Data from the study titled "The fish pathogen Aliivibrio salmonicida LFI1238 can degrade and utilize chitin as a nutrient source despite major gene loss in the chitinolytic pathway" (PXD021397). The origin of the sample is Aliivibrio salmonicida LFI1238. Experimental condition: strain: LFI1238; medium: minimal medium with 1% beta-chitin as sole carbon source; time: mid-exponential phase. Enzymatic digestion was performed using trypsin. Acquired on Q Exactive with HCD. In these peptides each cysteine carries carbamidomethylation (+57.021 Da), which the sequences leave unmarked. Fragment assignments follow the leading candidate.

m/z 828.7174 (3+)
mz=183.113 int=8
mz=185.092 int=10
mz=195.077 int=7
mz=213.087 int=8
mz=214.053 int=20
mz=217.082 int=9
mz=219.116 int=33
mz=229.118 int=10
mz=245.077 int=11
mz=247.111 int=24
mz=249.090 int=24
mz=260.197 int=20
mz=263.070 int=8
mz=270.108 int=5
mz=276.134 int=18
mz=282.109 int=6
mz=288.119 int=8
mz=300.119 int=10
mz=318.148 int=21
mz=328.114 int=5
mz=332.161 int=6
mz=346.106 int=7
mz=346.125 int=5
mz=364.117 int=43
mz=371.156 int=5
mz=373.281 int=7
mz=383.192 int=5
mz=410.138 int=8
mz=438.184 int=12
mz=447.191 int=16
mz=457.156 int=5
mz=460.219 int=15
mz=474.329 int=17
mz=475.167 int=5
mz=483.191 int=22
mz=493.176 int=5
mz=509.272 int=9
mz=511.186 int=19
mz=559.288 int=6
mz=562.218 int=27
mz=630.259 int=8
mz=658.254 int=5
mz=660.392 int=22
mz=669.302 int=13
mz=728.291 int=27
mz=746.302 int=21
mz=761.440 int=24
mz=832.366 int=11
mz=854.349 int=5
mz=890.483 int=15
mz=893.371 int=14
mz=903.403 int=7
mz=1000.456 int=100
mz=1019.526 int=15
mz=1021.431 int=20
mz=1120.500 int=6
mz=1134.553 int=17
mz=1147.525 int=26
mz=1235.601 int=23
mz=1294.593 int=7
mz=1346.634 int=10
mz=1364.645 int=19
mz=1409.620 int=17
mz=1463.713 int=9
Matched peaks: 260.197 (y2), 373.281 (y3), 474.329 (y4), 660.392 (y6), 761.440 (y7), 890.483 (y8), 1019.526 (y9), 1134.553 (y10), 1235.601 (y11), 1364.645 (y12), 1463.713 (y13), 247.111 (b2), 318.148 (b3), 447.191 (b4), 562.218 (b5), 746.302 (b7), 893.371 (b8), 1021.431 (b9), 1120.500 (b10), 1346.634 (y12-18), 183.113 (b2-64), 383.192 (b4-64), 728.291 (b7-18), 219.116 (a2), 185.092 (int. PS), 213.087 (int. DP), 217.082 (int. TD), 229.118 (int. VE), 245.077 (int. ED), 270.108 (int. ETG-18), 276.134 (int. FQ), 282.109 (int. DPS-18), 288.119 (int. ETG), 300.119 (int. DPS), 328.114 (int. ETD-18), 332.161 (int. PSF), 346.125 (int. ETD), 460.219 (int. PSFQ), 475.167 (int. ETDE), 559.288 (int. PSFQV)
Suggested sequence: M(+15.99)VAEDPSFQVETDEETGETILK
Assignment confidence: 0.99
Mods: oxidation on M1 | Monoisotopic mass: 2483.1261 Da | Error: +1.7 ppm | Explained intensity: 59% | Cleavages seen: 17 of 21 | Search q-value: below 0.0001 | Protein match: Elongation factor G (fusA, B6ENH1) | Residues: 427-448 | Species: Aliivibrio salmonicida | Precursor neutral mass: 2483.130 Da | Order not fixed by the main ion series: M1-V2, P6-S7, G17-E18, L21-K22
Probably co-isolated: TM(+15.99)DFFPAYCGSAFK (2+), giving 249.090 (b2), 364.117 (b3), 509.272 (y5), 511.186 (b4), 658.254 (b5), 669.302 (y6), 832.366 (y7), 903.403 (y8), 1000.456 (y9), 1147.525 (y10), 1294.593 (y11), 1409.620 (y12)